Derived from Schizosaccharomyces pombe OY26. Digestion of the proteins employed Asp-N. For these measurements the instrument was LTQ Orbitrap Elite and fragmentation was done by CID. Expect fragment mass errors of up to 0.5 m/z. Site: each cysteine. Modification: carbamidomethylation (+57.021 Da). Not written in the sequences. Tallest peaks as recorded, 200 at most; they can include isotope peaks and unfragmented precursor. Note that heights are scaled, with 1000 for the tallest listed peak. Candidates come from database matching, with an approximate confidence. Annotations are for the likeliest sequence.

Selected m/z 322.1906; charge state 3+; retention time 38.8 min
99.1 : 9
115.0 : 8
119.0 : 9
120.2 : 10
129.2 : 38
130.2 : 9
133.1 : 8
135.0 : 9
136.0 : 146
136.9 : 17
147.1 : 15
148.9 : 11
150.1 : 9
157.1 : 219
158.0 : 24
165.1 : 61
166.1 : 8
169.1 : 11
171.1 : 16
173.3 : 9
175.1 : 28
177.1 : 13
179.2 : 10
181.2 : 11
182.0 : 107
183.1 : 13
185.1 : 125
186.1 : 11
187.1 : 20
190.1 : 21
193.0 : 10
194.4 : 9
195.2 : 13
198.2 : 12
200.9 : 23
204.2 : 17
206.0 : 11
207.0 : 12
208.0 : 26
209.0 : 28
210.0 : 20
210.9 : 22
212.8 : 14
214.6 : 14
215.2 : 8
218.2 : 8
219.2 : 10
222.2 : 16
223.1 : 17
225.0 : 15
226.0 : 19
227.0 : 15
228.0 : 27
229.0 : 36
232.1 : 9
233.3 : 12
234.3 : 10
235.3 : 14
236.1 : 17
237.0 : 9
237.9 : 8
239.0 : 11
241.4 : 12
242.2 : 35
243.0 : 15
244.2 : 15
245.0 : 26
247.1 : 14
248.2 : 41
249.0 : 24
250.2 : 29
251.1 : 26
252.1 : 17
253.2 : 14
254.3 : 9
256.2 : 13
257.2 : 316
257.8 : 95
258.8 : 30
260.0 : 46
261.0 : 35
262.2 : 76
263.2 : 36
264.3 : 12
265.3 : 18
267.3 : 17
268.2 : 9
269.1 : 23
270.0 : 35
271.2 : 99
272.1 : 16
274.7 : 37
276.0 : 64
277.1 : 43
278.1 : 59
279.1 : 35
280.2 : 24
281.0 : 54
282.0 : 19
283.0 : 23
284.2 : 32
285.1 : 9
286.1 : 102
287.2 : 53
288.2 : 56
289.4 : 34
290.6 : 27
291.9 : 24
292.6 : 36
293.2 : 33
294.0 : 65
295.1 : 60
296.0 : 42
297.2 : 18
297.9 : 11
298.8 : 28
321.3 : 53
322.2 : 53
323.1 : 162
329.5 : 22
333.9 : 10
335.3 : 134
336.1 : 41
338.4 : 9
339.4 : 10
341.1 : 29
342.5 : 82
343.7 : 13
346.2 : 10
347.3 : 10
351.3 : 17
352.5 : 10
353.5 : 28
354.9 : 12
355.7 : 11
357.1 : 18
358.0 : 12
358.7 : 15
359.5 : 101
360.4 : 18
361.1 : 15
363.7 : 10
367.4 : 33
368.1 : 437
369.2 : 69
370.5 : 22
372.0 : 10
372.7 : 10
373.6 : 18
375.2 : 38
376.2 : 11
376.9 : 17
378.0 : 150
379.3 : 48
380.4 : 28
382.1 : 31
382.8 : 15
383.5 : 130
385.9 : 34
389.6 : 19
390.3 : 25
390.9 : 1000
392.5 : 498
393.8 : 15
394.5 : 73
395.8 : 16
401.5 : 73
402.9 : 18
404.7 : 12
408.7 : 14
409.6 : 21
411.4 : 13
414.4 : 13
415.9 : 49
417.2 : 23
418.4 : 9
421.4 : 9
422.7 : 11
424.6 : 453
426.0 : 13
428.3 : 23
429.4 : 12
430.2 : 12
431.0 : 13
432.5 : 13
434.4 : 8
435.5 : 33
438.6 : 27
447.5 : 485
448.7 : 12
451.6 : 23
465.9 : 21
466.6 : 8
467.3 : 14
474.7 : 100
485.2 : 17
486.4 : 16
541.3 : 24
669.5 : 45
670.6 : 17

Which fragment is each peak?
182.0 -> y(1) +Y, 390.9 -> y(6)^2, 447.5 -> y(7)^2 +I, 185.1 -> b(2) +AI, 341.1 -> b(3) +R, 428.3 -> b(4) +S, 541.3 -> b(5) +L, 271.2 -> b(5)^2, 669.5 -> b(6) +K, 335.3 -> b(6)^2, 392.5 -> b(7)^2 +N, 157.1 -> a(2), 136.0 -> immonium Y, 670.6 -> b(6) 13C

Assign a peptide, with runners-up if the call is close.
  AIRSLKNY - 0.99